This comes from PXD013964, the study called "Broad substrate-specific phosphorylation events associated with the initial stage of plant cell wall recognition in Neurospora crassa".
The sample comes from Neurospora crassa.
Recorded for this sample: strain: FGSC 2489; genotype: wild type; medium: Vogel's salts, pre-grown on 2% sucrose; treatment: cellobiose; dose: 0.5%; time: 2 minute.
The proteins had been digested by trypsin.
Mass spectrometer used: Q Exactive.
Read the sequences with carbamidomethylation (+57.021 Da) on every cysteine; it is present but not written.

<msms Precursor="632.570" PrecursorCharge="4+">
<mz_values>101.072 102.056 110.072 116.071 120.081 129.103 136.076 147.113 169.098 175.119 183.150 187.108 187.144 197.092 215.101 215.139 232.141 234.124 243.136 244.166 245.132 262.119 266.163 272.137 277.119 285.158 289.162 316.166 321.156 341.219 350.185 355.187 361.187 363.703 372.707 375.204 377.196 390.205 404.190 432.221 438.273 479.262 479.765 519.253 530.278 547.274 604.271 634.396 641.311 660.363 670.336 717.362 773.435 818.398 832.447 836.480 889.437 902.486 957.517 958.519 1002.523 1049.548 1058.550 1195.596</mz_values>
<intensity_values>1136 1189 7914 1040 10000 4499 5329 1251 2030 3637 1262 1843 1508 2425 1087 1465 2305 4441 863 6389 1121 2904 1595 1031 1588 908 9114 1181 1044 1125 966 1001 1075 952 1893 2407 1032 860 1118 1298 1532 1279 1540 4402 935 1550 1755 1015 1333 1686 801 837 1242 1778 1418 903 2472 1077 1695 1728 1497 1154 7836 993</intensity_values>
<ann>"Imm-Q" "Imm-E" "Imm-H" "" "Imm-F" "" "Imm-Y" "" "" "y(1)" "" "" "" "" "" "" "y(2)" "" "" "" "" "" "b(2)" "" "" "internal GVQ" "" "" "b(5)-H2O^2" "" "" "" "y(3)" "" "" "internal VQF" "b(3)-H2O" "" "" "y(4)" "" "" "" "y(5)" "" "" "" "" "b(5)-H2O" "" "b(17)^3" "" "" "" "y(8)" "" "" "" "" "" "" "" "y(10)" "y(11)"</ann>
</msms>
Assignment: HKEYTIEGVQFHPESILSAEGR (90%)
Mods: none
Matched intensity: 42%
Protein match: Multifunctional tryptophan biosynthesis protein (trp-1, P00908)
Residues the ladder does not order: H1-K2, E3-F11, P13-E14, S15-L17